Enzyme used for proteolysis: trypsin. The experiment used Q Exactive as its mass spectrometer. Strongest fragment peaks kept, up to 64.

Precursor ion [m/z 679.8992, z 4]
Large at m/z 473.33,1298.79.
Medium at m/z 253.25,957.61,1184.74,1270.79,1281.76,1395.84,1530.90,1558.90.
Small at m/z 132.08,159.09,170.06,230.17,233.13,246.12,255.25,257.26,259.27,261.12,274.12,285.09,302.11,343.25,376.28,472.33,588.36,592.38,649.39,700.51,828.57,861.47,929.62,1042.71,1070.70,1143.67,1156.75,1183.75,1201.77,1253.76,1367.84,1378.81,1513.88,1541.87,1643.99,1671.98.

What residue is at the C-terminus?
Lysine, written K.

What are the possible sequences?
[+229.1629]-IK[+229.1629]QELNNPYLLASWDPK[+229.1629]
Estimated probability: 0.99

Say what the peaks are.
1298.79 [b7]; 473.33 [y2]; 1184.74 [b6]; 1558.90 [b9]; 1395.84 [b8]; 957.61 [b4]; 1530.90 [a9]; 1270.79 [a7]; 1281.76 [b7-NH3]; 1070.70 [b5]; 376.28 [y1]; 230.17 [intact tag]; 159.09 [imm. W]; 1671.98 [b10]; 1541.87 [b9-NH3]; 588.36 [y3]; 233.13 [internal PY-CO]; 1156.75 [a6]; 828.57 [b3]; 929.62 [a4]; 700.51 [b2]; 1378.81 [b8-NH3]; 261.12 [internal PY]; 861.47 [y5]; 246.12 [internal SW-CO]; 1367.84 [a8]; 274.12 [internal SW]; 302.11 [internal WD]; 343.25 [b1]; 1643.99 [a10]